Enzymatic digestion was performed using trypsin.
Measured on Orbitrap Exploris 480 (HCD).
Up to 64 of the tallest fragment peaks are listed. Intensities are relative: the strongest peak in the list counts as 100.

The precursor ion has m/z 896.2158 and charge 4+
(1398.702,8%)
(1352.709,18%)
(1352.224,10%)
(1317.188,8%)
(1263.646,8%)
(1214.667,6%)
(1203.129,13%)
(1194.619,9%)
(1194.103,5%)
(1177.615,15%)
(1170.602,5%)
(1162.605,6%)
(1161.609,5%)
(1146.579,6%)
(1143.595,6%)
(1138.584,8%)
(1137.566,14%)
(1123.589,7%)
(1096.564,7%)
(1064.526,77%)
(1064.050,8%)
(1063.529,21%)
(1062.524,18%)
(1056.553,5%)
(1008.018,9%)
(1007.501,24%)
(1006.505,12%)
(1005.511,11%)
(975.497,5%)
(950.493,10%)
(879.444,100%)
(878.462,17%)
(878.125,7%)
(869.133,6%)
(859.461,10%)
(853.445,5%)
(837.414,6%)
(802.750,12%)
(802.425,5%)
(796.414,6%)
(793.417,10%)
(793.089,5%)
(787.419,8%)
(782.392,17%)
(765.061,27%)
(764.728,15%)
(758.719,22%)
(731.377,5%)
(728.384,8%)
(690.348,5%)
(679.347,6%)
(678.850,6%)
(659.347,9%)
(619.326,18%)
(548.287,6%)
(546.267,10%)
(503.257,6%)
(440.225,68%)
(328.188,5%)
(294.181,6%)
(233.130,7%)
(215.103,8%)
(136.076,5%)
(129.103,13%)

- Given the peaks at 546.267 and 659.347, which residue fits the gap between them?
  The separation is 113.080, consistent with leucine or isoleucine (L/I) at residue mass 113.084.

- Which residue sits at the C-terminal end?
  The residue is arginine (R).

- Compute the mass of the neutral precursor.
  By the relation M = (m/z − 1.00728) × 4, M is 3580.834 Da.

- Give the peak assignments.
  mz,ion
548.287,y4
619.326,y5
782.392,y6
879.444,y7
440.225,y7++
950.493,y8
1007.501,y9
1064.526,y10
1177.615,y11
1064.050,y20++
1170.602,y22++
1263.646,y24++
1161.609,y33+++
215.103,b2
328.188,b3
546.267,b5
659.347,b6
1056.553,b10
1143.595,b11
678.850,b13++
728.384,b14++
1146.579,b22++
764.728,b22+++
1203.129,b23++
802.425,b23+++
878.125,b26+++
1352.224,b27++
1137.566,b22-H2O++
1194.103,b23-H2O++
1194.619,b23-NH3++
136.076,immonium Y
679.347,b13++ iso1
765.061,b22+++ iso1
878.462,b26+++ iso1

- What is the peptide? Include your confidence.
  VDLSMIKPGDSVNVLGSHHGFTLLGGAPYAEMLR
Confidence: 0.99

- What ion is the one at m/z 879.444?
  The ion observed at m/z 879.444 is y7. It represents the last 7 residues (PYAEMLR), charge 1+.

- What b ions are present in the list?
  b2, b3, b5, b6, b10, b11, b13, b14, b22, b23, b26 and b27.

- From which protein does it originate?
  DUF2088 domain-containing protein (GFC01_10165, A0A6N7IRF1, Desulfofundulus thermobenzoicus), residues 70 to 103 (not unique: other genes encoding it, 1).